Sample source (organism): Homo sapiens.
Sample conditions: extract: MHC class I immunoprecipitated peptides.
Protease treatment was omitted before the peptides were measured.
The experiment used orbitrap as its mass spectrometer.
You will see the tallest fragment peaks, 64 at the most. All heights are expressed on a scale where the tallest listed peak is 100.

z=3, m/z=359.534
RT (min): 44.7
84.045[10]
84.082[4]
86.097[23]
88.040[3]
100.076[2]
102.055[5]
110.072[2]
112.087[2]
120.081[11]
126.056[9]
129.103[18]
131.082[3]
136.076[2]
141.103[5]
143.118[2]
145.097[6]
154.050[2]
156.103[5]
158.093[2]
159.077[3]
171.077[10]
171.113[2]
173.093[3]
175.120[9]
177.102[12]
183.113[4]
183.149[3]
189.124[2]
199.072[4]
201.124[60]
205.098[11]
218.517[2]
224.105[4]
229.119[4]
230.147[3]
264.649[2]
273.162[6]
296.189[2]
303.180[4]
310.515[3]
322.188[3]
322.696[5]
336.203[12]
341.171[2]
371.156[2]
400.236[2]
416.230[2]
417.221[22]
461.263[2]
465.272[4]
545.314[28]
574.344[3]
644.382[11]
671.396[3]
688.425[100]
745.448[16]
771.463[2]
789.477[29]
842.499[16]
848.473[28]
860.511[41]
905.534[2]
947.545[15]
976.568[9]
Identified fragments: 175.120 [y1]; 303.180 [y3]; 417.221 [y4]; 545.314 [y5]; 273.162 [y5 2+]; 644.382 [y6]; 322.696 [y6 2+]; 848.473 [y8]; 229.119 [b2]; 158.093 [y1-NH3]; 264.649 [y5-NH3 2+]; 416.230 [y8-NH3 2+]; 88.040 [a1]; 201.124 [a2]; 84.082 [K-NH3 immonium]; 86.097 [L/I immonium]; 112.087 [R-NH3 immonium]; 120.081 [F immonium]
Candidate peptides:
1) DIGFVKNAGR (prob. 0.50)
2) DLGFVKNAGR (prob. 0.50)
The I/L forms fit the peaks equally well.
Precursor neutral mass: 1075.580 Da